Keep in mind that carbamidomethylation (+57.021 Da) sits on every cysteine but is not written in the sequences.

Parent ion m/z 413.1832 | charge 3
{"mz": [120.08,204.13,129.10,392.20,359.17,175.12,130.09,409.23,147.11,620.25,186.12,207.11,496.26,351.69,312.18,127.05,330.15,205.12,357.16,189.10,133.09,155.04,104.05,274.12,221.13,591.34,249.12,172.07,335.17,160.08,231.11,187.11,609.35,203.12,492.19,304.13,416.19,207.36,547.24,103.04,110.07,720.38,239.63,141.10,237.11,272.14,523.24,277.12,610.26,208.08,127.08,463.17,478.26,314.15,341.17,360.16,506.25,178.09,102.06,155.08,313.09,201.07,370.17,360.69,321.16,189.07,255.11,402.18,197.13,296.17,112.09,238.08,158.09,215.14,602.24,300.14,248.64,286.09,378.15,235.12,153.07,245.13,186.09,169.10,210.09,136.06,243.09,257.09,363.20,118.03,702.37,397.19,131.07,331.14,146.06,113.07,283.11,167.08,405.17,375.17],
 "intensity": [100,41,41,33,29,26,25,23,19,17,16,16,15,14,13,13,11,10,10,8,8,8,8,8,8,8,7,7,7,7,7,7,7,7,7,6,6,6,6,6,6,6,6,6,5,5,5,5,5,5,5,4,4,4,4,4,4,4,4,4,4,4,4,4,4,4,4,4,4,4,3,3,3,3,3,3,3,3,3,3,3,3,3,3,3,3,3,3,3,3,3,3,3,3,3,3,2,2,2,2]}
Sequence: GNTFEIS(+79.97)PHR
Match probability: 0.60
Alternatives: GNT(+79.97)FEISPHR, probability 0.35
The doubt is over which residue is modified.
Protein's organism: Neurospora crassa
Interpreted peaks (best match):
| m/z | ion |
|---|---|
| 175.12 | y1 +R |
| 312.18 | y2 +H |
| 409.23 | y3 +P |
| 205.12 | y3++ |
| 172.07 | b2 +GN |
| 158.09 | y1-NH3 |
| 478.26 | y4-H3PO4 |
| 239.63 | y4-H3PO4++ |
| 591.34 | y5-H3PO4 |
| 296.17 | y5-H3PO4++ |
| 720.38 | y6-H3PO4 |
| 360.69 | y6-H3PO4++ |
| 155.04 | b2-NH3 |
| 255.11 | b3-H2O |
| 402.18 | b4-H2O |
| 245.13 | a3 |
| 102.06 | immonium E |
| 110.07 | immonium H |
| 112.09 | immonium R-NH3 |
| 120.08 | immonium F |

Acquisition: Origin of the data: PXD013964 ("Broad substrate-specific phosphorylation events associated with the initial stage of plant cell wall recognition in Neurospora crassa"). The sample is from Neurospora crassa. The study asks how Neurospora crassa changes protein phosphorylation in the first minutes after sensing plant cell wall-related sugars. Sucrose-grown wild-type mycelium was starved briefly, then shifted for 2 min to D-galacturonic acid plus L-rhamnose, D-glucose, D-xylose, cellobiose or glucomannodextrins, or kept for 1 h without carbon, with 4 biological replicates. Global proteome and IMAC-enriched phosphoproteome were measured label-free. Sample conditions: strain: FGSC 2489; genotype: wild type; medium: Vogel's salts, pre-grown on 2% sucrose; treatment: D-galacturonic acid + L-rhamnose; dose: 1 mM each; time: 2 minute; extract: IMAC phosphopeptide enrichment. The digestion used trypsin. Acquisition instrument: Q Exactive.